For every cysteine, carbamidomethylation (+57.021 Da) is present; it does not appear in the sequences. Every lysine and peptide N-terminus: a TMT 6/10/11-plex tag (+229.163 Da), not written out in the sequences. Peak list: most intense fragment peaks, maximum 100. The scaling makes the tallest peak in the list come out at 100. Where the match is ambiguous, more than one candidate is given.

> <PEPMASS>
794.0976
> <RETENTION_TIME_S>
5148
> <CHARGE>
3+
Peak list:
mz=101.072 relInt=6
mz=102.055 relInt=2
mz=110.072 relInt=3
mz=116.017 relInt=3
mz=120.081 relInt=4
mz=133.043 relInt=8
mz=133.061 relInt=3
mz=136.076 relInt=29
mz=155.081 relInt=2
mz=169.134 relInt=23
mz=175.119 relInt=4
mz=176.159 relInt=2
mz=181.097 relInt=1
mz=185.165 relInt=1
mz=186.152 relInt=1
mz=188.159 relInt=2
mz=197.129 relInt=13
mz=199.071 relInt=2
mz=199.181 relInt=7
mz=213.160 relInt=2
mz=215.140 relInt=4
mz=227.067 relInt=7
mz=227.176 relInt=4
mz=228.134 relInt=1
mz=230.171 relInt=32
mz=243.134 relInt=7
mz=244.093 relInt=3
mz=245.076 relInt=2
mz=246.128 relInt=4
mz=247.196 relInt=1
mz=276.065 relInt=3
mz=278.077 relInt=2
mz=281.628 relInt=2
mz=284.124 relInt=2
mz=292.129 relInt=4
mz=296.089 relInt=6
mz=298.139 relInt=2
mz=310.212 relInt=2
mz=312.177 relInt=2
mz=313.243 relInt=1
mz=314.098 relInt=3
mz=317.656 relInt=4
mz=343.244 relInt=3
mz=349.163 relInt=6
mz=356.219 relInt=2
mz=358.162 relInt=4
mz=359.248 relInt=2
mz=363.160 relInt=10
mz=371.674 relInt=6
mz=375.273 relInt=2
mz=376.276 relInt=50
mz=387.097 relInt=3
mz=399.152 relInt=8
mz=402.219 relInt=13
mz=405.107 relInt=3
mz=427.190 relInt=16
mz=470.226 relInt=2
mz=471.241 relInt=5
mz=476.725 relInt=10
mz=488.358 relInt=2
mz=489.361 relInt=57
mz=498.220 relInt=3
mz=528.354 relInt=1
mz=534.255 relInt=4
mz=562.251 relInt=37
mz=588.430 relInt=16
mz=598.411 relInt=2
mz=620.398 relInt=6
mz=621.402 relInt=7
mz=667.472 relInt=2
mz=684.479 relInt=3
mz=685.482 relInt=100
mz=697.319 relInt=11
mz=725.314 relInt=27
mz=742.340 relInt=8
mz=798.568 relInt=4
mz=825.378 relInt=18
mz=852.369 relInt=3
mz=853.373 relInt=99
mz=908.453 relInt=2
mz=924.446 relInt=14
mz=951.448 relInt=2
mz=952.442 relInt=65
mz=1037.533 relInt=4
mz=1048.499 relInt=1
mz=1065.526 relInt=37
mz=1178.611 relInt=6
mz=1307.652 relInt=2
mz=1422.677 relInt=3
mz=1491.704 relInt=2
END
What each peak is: {"y1": 376.276, "y2": 489.361, "y3": 588.430, "y4": 685.482, "y4^2": 343.244, "y5": 798.568, "b2": 402.219, "b3": 562.251, "b4": 725.314, "b5": 853.373, "b6": 952.442, "b7": 1065.526, "b8": 1178.611, "b9": 1307.652, "b10": 1422.677, "y1-NH3": 359.248, "y4-H2O": 667.472, "b7-NH3": 1048.499, "a3": 534.255, "a4": 697.319, "a5": 825.378, "a6": 924.446, "a7": 1037.533, "PV-CO internal": 169.134, "VL-CO internal": 185.165, "PV internal": 197.129, "LI-CO internal": 199.181, "VL internal": 213.160, "IE-CO internal": 215.140, "ED-H2O internal": 227.067, "LI internal": 227.176, "QV internal": 228.134, "IE internal": 243.134, "ED internal": 245.076, "DC internal": 276.065, "YQ internal": 292.129, "IPV internal": 310.212, "LIE internal": 356.219, "IED internal": 358.162, "EDC-H2O internal": 387.097, "EDC internal": 405.107, "Imm-Q": 101.072, "Imm-E": 102.055, "Imm-C(cam)": 133.043, "Imm-Y": 136.076, "intact tag": 230.171}
Leading candidate: GDCYQVLIEDCIPVLK [99%]
Elemental formula: C100[13C]8H176N22[15N]2O31S2; Error: +5.3 ppm; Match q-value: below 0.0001; Species: Mus musculus; Measured neutral mass: 2379.271 Da; Order not shown by the fragments: G1-D2

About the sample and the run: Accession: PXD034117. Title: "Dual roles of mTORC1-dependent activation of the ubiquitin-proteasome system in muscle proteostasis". Organism(s): Mus musculus. Sample details: material: skeletal muscle. Digest: trypsin. The instrument in this experiment was Q Exactive HF.